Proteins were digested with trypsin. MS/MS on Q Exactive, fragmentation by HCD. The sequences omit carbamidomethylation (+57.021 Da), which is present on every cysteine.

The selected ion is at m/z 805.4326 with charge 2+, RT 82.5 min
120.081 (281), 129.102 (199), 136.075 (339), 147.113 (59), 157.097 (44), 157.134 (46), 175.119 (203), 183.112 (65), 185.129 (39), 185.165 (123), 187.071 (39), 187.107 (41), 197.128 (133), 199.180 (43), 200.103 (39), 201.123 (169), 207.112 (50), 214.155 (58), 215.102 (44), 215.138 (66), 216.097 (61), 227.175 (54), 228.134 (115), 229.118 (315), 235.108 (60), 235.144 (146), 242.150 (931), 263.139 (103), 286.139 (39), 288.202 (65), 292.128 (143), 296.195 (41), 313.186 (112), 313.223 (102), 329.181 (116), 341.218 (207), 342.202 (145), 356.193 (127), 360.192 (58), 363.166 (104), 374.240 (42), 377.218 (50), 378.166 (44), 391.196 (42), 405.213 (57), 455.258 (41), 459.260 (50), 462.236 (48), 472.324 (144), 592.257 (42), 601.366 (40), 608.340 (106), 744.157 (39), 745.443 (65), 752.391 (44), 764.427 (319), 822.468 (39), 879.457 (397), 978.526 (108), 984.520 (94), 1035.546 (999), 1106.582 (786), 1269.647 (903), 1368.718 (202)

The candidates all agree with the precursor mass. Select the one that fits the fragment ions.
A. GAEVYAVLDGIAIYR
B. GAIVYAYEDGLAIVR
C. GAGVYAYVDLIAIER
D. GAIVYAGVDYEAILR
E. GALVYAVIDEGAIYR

D, which is GAIVYAGVDYEAILR. Per candidate, the matched b and y ions number 1 for A, 7 for B, 2 for C, 13 for D and 7 for E.

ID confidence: 0.99
Matched peaks: 129.10 = int. GV-CO | 136.08 = Y immonium | 157.10 = int. GV | 157.13 = int. AI-CO | 175.12 = y1+ | 185.13 = int. AI | 187.11 = int. VD-CO | 199.18 = int. IL-CO | 207.11 = int. YA-CO | 214.16 = a3+ | 215.10 = int. VD | 227.18 = int. IL | 228.13 = int. AGV | 235.11 = int. YA | 235.14 = int. VY-CO | 242.15 = b3+ | 263.14 = int. VY | 288.20 = y2+ | 292.13 = int. YAG | 313.22 = a4+ | 341.22 = b4+ | 378.17 = int. VDY | 391.20 = int. VYAG | 472.32 = y4+ | 601.37 = y5+ | 764.43 = y6+ | 879.46 = y7+ | 978.53 = y8+ | 1035.55 = y9+ | 1106.58 = y10+ | 1269.65 = y11+ | 1368.72 = y12+